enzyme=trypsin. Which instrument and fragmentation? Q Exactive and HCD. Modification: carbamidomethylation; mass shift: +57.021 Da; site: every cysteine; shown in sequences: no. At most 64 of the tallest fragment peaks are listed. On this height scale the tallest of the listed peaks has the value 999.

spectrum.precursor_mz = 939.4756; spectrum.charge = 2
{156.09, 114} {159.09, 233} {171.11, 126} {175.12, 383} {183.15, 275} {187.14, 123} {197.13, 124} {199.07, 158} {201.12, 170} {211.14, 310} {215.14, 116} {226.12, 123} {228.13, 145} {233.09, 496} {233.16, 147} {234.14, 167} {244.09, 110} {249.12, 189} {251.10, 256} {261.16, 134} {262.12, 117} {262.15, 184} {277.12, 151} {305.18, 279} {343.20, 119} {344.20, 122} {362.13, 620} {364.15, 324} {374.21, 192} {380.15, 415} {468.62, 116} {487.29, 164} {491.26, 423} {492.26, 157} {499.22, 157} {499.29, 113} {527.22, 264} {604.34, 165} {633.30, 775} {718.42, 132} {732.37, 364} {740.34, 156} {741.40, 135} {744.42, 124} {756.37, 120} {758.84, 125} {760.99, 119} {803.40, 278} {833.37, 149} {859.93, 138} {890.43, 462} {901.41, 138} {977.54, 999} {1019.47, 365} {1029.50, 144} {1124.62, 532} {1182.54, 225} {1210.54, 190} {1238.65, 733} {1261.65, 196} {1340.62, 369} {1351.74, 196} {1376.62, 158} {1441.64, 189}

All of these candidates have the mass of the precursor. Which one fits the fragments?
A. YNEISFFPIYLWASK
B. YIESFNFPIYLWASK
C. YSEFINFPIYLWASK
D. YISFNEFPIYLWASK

Answer: C
Totals of matched b and y ions: 7 for A, 8 for B, 12 for C and 7 for D.

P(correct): 99%
Ion assignments: 159.09 is imm(W), 233.09 is b2-H2O, 234.14 is y2, 251.10 is b2, 305.18 is y3, 362.13 is b3-H2O, 364.15 is internal-SEF, 374.21 is internal-PIY, 380.15 is b3, 487.29 is internal-PIYL, 491.26 is y4, 499.22 is a4, 527.22 is b4, 604.34 is y5, 741.40 is y12-NH3++, 901.41 is b7, 977.54 is y8, 1124.62 is y9, 1238.65 is y10, 1351.74 is y11